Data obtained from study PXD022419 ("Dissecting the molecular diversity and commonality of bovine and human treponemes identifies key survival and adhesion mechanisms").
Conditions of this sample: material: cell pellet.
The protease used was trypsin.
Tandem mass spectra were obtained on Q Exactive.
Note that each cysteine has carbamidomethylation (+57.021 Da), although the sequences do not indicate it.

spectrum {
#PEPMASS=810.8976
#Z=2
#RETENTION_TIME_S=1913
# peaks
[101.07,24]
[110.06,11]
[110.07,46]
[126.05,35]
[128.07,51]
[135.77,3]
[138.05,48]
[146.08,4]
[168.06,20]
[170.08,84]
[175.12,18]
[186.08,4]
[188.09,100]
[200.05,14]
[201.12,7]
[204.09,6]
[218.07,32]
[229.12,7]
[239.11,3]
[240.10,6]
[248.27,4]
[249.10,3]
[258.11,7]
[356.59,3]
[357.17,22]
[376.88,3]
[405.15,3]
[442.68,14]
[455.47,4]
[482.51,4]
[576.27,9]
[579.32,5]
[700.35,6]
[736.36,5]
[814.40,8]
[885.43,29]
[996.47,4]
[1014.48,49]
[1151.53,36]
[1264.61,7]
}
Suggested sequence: VEQLHEANSMLGHR
Est. probability: 0.99
Elemental formula: C67H109N23O22S
Matched intensity: 37%
Bonds covered: 8 of 13
Source protein: Pyruvate, phosphate dikinase (HMPREF9195_01459, A0AA87NQM2)
Residues whose order the peaks leave open: V1-E2, S9-H13
Explained peaks:
1014.48 → y9
110.07 → H immonium
1151.53 → y10
885.43 → y8
101.07 → Q immonium
357.17 → b3
175.12 → y1
576.27 → y10^2
814.40 → y7
201.12 → a2
1264.61 → y11
229.12 → b2
700.35 → y6
736.36 → b6
996.47 → y9-H2O